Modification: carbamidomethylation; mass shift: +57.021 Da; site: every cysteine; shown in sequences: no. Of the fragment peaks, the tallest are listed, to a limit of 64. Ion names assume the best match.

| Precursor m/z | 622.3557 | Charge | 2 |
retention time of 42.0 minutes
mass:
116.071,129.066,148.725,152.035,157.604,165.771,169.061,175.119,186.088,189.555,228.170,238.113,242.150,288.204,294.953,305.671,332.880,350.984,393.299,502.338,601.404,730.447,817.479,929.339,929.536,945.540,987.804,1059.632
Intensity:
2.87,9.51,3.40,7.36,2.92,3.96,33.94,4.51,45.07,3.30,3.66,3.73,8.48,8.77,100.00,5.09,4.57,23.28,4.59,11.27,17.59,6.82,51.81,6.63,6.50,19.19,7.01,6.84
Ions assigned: y1 175.12 | y2 288.20 | y4 502.34 | y5 601.40 | y6 730.45 | y7 817.48 | y8 945.54 | b2 186.09 | b2-NH3 169.06 | internal QL 242.15
Candidates:
1. GQLQSEVTLLR: 99%
Backbone bonds with an ion: 8 of 10
Species: Homo sapiens

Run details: Sample source (organism): Homo sapiens. Peptide fragmentation: HCD.